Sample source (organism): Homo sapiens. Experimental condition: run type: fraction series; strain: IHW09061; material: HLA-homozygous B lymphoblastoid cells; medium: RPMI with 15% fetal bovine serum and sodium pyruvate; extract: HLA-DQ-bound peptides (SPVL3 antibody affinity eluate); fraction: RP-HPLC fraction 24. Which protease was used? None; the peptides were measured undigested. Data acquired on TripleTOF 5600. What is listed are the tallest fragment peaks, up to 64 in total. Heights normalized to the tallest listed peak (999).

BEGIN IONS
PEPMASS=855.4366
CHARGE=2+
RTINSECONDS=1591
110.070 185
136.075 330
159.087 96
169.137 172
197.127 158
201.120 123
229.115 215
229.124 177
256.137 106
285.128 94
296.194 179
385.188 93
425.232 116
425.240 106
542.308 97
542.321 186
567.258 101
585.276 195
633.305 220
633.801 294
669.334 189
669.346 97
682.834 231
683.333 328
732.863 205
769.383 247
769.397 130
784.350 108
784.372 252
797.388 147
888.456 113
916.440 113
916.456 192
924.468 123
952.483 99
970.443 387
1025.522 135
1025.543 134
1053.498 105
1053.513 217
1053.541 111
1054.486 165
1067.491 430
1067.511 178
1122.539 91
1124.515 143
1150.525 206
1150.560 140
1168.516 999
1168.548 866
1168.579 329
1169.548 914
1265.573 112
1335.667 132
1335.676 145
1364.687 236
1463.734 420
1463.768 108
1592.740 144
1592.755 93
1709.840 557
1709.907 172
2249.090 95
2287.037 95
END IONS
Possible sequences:
1. TPWLRDFHDPVVEV | confident
Modified residues: none
Formula: C80H116N20O22
Calculated mass: 1708.8573 Da
Mass error: +0.8 ppm
Explained intensity: 39%
Cleavages seen: 9 of 13
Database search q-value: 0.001
Protein match: CMRF35-like molecule 8 (CD300A, Q9UGN4)
Organism: Homo sapiens
Neutral mass: 1708.859 Da
What each peak is:
mz,ion
1169.548,b_9 M+1
1168.548,b_9
1463.734,b_12
683.333,b_11(2+) M+1
633.801,b_10(2+) M+1
1364.687,b_11
682.834,b_11(2+)
633.305,b_10(2+)
1053.513,b_8
229.115,y_2-H2O
916.456,b_7
542.321,y_5
110.070,imm(H)
296.194,internal-PVV
1150.560,b_9-H2O
1025.522,a_8
769.397,b_6
425.240,internal-PVVE
385.188,b_3
1592.755,b_13